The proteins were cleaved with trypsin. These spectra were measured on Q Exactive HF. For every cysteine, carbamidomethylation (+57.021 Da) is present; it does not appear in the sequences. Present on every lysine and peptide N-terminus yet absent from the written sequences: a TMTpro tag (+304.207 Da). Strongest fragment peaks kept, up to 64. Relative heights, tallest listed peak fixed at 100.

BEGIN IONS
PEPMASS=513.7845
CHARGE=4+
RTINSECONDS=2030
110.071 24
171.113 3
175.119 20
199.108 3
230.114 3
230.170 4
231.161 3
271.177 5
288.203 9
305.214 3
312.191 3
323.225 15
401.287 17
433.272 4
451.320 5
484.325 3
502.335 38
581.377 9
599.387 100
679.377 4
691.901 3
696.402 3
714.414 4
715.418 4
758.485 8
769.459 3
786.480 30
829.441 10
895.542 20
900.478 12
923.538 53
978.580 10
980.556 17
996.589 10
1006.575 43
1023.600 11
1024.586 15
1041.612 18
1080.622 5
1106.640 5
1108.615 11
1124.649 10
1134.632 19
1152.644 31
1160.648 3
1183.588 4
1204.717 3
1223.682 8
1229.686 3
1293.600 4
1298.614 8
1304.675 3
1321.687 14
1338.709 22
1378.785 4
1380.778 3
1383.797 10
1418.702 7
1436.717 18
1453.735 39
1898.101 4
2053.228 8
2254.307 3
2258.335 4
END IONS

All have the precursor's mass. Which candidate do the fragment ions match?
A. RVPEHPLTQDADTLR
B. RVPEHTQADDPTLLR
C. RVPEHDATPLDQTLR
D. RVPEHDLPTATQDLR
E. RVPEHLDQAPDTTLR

B
How many b and y ions match? 5 for A, 16 for B, 5 for C, 5 for D and 5 for E.

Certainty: 0.99
What each peak is: y1 (175.119); y2 (288.203); y3 (401.287); y4 (502.335); y5 (599.387); y6 (714.414); y7 (829.441); y8 (900.478); b1++ (231.161); b4 (786.480); b5 (923.538); b6 (1024.586); b7 (1152.644); b8 (1223.682); b9 (1338.709); b10 (1453.735); y2-NH3 (271.177); y4-H2O (484.325); y5-H2O (581.377); y6-H2O (696.402); b4-NH3 (769.459); b6-H2O (1006.575); b7-H2O (1134.632); b9-NH3 (1321.687); b10-NH3 (1436.717); a4 (758.485); a5 (895.542); a6 (996.589); a7 (1124.649); internal PT-CO (171.113); internal PT (199.108); internal TQ (230.114); internal PTL (312.191); imm(H) (110.071); whole tag (305.214)